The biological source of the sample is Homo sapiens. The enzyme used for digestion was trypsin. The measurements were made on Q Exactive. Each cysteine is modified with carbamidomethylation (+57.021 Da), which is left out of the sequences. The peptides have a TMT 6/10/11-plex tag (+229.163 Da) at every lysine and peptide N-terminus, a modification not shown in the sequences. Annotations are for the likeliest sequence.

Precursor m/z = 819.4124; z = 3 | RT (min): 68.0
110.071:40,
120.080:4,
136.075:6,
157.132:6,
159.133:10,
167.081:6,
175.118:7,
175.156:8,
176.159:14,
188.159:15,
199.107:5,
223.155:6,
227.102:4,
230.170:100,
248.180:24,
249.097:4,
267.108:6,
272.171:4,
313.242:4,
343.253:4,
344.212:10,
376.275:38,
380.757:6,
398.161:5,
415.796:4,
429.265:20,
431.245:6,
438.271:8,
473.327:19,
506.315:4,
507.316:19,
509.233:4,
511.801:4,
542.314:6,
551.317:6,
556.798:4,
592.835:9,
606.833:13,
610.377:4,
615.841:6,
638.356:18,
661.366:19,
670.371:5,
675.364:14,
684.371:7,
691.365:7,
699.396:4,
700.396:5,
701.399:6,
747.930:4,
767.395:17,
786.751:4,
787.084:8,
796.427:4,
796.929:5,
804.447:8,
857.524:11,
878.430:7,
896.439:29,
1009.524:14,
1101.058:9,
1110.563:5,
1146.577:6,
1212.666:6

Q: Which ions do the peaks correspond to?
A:
376.275 → y1 +K
507.316 → y2 +M
638.356 → y3 +M
767.395 → y4 +E
896.439 → y5 +E
1009.524 → y6 +L
1146.577 → y7 +H
344.212 → b1 +N
431.245 → b2 +S
878.430 → y5-H2O
857.524 → b4-H3PO4
429.265 → b4-H3PO4^2+
542.314 → b6-H3PO4^2+
1212.666 → b7-H3PO4
606.833 → b7-H3PO4^2+
675.364 → b8-H3PO4^2+
796.427 → b10-H3PO4^2+
786.751 → precursor-H3PO4^3+
199.107 → int. PE-CO
227.102 → int. PE
249.097 → int. EH-H2O
267.108 → int. EH
509.233 → int. EEHL
110.071 → Imm-H
230.170 → cleaved tag
787.084 → precursor-H3PO4^3+ isotope
796.929 → b10-H3PO4^2+ isotope

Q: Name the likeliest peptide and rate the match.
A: NSKS[Phospho]PEEHLEEMMK - 98%

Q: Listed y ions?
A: y1, y2, y3, y4, y5, y6 and y7.

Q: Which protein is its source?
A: Tyrosine-protein kinase BAZ1B (BAZ1B, Q9UIG0), residues 358 to 371.